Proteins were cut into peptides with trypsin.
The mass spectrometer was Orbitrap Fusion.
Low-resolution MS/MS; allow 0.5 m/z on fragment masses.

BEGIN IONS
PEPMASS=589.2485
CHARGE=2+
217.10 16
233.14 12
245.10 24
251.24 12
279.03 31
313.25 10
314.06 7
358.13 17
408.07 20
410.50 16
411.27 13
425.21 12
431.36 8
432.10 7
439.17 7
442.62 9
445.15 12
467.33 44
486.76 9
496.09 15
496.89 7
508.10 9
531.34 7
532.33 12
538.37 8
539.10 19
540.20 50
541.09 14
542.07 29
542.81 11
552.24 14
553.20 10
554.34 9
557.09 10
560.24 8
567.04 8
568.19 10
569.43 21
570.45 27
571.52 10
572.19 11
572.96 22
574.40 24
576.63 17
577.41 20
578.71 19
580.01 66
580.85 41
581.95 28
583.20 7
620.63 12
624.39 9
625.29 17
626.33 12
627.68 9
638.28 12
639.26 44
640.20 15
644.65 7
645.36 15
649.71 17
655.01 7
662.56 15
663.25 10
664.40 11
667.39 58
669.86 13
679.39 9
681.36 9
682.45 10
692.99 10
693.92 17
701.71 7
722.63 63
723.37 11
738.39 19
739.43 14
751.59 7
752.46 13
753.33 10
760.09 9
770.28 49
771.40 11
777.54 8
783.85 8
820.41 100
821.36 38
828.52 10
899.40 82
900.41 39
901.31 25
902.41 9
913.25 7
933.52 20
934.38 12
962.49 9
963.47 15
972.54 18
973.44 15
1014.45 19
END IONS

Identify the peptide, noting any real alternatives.
YDEMVDFMK, 0.99

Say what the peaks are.
279.03 = b2; 408.07 = b3; 425.21 = y3; 539.10 = b4; 540.20 = y4; 541.09 = y4 isotope; 580.01 = p-H2O 2+; 638.28 = b5; 639.26 = y5; 640.20 = y5 isotope; 770.28 = y6; 771.40 = y6 isotope; 899.40 = y7; 900.41 = y7 isotope; 1014.45 = y8

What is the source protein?
14-3-3 domain-containing protein (KP509_15G075500, A0A8T2T4V9), residues 23 to 31.

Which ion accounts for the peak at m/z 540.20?
mz=540.20; ion=y4; description=the last 4 residues (DFMK), charge 1+